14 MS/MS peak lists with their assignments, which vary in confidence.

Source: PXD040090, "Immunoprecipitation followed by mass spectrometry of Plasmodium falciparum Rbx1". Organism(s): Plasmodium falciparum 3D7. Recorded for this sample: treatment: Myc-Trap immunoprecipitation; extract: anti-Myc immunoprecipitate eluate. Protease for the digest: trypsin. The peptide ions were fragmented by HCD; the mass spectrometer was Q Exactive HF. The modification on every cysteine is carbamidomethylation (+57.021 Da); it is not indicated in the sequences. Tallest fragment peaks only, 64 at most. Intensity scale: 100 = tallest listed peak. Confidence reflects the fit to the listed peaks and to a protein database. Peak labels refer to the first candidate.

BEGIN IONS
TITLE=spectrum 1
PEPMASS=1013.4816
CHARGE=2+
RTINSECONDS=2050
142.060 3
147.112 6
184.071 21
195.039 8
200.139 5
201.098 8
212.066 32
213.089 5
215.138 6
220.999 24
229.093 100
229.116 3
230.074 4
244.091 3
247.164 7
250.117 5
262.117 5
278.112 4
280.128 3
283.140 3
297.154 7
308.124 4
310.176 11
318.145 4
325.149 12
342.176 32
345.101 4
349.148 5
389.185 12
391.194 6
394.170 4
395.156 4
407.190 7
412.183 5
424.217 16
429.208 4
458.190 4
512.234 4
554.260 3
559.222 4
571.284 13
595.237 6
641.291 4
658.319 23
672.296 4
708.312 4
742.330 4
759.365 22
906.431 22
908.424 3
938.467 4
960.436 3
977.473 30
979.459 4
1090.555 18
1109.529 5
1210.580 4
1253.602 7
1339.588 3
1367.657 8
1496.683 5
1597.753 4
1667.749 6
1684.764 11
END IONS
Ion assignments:
b2: 229.09
b3: 342.18
b2-NH3: 212.07
y8: 977.47
y5: 658.32
y6: 759.37
y7: 906.43
y9: 1090.56
y3: 424.22
y4: 571.28
b3-NH3: 325.15
y2: 310.18
y14: 1684.76
y11: 1367.66
a2: 201.10
y3-NH3: 407.19
y14-NH3: 1667.75
y1: 147.11
NYI internal: 391.19
b4-NH3: 412.18
SFN internal: 349.15
FN internal: 262.12
NY-CO internal: 250.12
y6-NH3: 742.33
y13: 1597.75
NY internal: 278.11
b4: 429.21
b6-H2O: 641.29
EN internal: 244.09
y4-NH3: 554.26
y8-NH3: 960.44
First choice: NNISTENYIAFTSFNYK (0.99)
PTMs: none; Order not fixed by the main ion series: T5-E6, N7-Y8

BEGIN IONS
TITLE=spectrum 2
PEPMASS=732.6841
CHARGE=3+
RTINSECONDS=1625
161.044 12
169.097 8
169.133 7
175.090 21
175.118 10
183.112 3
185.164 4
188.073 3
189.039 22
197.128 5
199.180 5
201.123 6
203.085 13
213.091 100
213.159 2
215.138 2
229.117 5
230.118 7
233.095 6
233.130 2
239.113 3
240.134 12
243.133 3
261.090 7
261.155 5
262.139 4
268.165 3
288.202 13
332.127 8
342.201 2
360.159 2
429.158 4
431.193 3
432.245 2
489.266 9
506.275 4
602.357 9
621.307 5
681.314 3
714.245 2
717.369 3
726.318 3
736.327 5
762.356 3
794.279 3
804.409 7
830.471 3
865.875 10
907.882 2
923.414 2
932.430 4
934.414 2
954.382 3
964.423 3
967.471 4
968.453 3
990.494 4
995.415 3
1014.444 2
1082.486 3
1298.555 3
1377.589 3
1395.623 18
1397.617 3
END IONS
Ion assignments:
a2: 175.09
y13: 1395.62
b2: 203.09
y5: 489.27
y6: 602.36
b3: 332.13
y8: 804.41
y9: 967.47
y2: 262.14
PSED internal: 429.16
y12: 1298.56
y14 2+: 762.36
y7: 717.37
y10: 1082.49
b4: 431.19
MEV internal: 360.16
y4: 432.25
EVI internal: 342.20
First choice: AMEVIEKPSEDYSDIGGLDK (0.99)
PTMs: none; Order not fixed by the main ion series: A1-M2, I5-E6, S9-E10, G17-L18, D19-K20

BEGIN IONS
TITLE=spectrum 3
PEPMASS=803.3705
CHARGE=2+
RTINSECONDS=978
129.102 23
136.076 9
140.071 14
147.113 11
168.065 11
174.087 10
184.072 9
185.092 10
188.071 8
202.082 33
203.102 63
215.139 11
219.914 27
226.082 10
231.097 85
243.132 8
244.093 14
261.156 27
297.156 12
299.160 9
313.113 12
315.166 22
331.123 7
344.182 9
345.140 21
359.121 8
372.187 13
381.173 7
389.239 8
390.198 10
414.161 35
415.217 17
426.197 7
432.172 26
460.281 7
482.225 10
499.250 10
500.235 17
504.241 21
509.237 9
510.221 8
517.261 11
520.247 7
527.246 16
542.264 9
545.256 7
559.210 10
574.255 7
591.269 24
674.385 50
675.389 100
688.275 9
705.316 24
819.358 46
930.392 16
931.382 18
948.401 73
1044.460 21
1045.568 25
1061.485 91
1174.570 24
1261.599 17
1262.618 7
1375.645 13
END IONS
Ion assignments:
y9: 1061.49
b2: 231.10
y8: 948.40
a2: 203.10
y7: 819.36
b4-H2O: 414.16
NS internal: 202.08
y2: 261.16
b4: 432.17
y6: 705.32
y5: 591.27
y10: 1174.57
y1-H2O: 129.10
NSL internal: 315.17
b3: 345.14
y9-NH3: 1044.46
y4: 504.24
y8-NH3: 931.38
y11: 1261.60
b5-H2O: 527.25
y8-H2O: 930.39
EN internal: 244.09
y3-H2O: 372.19
y12: 1375.65
ENS-H2O internal: 313.11
NSL-H2O internal: 297.16
LE-CO internal: 215.14
y1: 147.11
a5: 517.26
EN-H2O internal: 226.08
y3: 390.20
NS-CO internal: 174.09
NS-H2O internal: 184.07
LE internal: 243.13
ENS internal: 331.12
b5: 545.26
First choice: TENSLLENNSNENK (0.99)
PTMs: none; Order not fixed by the main ion series: T1-E2

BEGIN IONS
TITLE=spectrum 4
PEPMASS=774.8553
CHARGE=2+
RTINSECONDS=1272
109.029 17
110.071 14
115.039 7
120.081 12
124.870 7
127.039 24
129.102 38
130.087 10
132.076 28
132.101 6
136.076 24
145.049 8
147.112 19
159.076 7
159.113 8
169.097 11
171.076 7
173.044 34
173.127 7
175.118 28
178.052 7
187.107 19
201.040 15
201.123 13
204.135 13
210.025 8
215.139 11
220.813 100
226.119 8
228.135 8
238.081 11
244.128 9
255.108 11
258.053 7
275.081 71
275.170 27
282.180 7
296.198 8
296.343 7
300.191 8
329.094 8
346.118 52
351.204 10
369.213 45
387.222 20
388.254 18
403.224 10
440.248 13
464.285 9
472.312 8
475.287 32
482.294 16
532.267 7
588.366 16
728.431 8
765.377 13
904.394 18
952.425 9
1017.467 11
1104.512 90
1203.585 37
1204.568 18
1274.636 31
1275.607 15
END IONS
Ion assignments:
y9: 1104.51
b2: 275.08
b3: 346.12
y10: 1203.59
y11: 1274.64
y1: 175.12
y7: 904.39
y8: 1017.47
y3: 403.22
VSL internal: 300.19
b3-NH3: 329.09
VSL-H2O internal: 282.18
y4: 532.27
b2-NH3: 258.05
First choice: NCAVSLENEEVER (0.99)
PTMs: only the fixed ones; Order not fixed by the main ion series: N1-C2, E7-E9, V11-E12

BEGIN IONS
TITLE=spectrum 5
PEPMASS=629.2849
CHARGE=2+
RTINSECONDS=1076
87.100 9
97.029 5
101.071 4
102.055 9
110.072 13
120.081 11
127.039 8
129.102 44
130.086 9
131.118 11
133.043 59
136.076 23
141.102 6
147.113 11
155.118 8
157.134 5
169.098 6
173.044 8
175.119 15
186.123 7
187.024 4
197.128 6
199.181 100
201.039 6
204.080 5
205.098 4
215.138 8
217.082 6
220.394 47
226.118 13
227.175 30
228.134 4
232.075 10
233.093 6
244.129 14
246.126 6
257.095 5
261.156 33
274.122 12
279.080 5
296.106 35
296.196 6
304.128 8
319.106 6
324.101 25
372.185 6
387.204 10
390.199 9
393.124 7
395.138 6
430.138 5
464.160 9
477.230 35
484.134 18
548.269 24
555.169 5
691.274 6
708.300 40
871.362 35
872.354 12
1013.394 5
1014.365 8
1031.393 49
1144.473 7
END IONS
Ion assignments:
a2: 199.18
imm. C(cam): 133.04
y8: 1031.39
y1-H2O: 129.10
y7: 871.36
y2: 261.16
b2: 227.18
y2-NH3: 244.13
imm. F: 120.08
y1: 147.11
b3: 387.20
y1-NH3: 130.09
y8-NH3: 1014.37
y9: 1144.47
CSF internal: 395.14
First choice: LICSFNM(+15.99)DNK (0.85)
PTMs: oxidation on M7; Order not fixed by the main ion series: S4-D8

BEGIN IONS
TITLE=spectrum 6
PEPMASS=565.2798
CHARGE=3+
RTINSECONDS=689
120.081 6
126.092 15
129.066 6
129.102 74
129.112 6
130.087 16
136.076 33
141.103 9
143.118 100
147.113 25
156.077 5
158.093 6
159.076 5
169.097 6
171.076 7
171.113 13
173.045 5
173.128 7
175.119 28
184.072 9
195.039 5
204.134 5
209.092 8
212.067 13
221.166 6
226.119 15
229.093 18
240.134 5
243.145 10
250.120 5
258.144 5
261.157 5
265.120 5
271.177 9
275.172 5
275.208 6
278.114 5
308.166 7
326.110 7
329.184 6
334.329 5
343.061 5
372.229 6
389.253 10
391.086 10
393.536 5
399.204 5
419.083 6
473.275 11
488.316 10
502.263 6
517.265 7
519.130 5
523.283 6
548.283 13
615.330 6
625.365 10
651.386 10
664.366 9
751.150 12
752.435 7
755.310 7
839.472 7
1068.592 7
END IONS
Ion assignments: none made
First choice: unidentified

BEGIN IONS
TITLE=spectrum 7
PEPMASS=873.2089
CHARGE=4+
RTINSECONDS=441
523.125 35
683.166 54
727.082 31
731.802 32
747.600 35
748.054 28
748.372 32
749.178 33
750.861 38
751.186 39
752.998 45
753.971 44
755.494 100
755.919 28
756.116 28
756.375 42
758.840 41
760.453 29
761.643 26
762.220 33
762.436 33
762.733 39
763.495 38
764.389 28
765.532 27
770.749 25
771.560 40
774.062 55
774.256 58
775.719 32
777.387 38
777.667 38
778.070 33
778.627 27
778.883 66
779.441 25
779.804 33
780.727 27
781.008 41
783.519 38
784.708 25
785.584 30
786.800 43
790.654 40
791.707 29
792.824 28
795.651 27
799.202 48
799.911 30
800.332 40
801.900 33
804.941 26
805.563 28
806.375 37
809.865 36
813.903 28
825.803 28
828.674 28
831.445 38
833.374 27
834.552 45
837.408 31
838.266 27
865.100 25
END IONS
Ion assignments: none made
First choice: unknown

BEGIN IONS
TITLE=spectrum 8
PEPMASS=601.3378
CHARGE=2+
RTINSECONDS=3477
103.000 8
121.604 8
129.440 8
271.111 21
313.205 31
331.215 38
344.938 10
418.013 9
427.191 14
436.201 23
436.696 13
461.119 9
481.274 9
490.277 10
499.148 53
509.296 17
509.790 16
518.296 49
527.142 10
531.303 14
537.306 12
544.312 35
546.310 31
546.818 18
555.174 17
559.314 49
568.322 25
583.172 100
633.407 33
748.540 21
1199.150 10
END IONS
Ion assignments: none made
First choice: no confident match

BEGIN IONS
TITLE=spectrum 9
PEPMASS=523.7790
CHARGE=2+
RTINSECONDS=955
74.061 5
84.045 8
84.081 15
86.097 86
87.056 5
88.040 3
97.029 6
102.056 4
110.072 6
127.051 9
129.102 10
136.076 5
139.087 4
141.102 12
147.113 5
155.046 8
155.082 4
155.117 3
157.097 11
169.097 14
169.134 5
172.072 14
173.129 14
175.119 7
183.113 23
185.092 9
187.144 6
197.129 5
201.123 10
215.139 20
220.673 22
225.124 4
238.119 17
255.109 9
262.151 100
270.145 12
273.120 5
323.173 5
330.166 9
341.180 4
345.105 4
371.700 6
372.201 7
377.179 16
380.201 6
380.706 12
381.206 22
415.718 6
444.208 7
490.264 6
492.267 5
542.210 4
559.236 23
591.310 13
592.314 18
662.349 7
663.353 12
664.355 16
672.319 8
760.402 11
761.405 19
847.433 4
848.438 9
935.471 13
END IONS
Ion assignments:
y2: 262.15
imm. L/I: 86.10
b2: 215.14
b3: 330.17
b6: 672.32
y1: 175.12
a2: 187.14
y4: 490.26
b2-H2O: 197.13
imm. N: 87.06
a1: 74.06
imm. D: 88.04
First choice: TIDINDLSR (0.75)

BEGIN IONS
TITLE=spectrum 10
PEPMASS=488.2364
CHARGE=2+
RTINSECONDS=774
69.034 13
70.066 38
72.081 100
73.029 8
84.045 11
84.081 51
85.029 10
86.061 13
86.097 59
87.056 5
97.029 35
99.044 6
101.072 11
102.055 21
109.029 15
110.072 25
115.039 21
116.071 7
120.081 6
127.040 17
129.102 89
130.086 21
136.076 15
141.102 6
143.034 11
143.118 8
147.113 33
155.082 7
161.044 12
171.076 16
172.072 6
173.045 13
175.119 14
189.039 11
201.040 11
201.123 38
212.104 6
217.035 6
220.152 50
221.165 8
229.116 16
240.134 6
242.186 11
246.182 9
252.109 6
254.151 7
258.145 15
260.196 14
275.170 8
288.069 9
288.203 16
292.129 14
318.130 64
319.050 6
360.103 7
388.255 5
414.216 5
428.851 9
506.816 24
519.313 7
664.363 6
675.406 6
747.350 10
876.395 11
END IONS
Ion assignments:
imm. V: 72.08
y1-H2O: 129.10
imm. L/I: 86.10
imm. K-NH3: 84.08
a2: 201.12
y1: 147.11
imm. E: 102.06
y1-NH3: 130.09
b2: 229.12
y2-NH3: 258.15
y7: 876.40
imm. E-H2O: 84.05
imm. Q: 101.07
y6: 747.35
y2: 275.17
EDD internal: 360.10
y3: 388.26
First choice: VEEDDLQK (0.80)

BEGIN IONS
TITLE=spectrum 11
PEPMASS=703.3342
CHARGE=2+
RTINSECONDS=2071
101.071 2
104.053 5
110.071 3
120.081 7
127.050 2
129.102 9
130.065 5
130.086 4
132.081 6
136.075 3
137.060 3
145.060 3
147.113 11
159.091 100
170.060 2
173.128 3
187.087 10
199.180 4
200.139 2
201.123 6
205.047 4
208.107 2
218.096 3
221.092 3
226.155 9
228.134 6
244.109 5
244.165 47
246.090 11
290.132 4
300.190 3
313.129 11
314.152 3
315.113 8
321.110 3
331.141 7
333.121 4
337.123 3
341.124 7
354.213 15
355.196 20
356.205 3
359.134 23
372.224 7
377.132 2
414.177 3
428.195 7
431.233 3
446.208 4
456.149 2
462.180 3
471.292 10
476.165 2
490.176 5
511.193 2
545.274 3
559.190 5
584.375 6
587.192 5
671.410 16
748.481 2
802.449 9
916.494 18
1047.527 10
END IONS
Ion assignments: none made
First choice: not identified

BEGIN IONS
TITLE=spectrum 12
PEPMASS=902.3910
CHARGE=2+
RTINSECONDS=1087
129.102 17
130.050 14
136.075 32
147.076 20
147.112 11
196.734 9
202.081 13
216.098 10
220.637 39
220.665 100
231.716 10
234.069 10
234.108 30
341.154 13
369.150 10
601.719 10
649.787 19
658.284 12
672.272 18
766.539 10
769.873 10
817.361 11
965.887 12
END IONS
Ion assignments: none made
First choice: no peptide assigned

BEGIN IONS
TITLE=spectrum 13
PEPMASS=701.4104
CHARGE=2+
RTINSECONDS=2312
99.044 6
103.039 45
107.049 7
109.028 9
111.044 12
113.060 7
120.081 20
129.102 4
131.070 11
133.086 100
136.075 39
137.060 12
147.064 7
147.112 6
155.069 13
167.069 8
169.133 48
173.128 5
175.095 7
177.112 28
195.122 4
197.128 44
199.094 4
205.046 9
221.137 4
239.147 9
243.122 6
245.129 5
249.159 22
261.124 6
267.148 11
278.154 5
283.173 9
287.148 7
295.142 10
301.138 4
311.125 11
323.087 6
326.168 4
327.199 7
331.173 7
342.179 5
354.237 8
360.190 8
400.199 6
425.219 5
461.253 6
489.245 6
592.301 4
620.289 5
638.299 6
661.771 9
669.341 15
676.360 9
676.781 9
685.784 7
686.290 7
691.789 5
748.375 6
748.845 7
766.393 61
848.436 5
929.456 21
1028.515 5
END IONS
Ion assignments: none made
First choice: unassigned

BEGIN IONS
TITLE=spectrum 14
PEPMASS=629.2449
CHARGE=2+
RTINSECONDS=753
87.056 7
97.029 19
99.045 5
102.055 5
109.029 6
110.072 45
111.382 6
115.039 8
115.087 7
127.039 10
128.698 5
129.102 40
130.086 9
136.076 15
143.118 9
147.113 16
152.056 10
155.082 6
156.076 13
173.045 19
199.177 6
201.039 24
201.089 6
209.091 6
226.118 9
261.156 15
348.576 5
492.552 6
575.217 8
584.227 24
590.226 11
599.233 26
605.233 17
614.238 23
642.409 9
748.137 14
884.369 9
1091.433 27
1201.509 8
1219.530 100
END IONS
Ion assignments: none made
First choice: unknown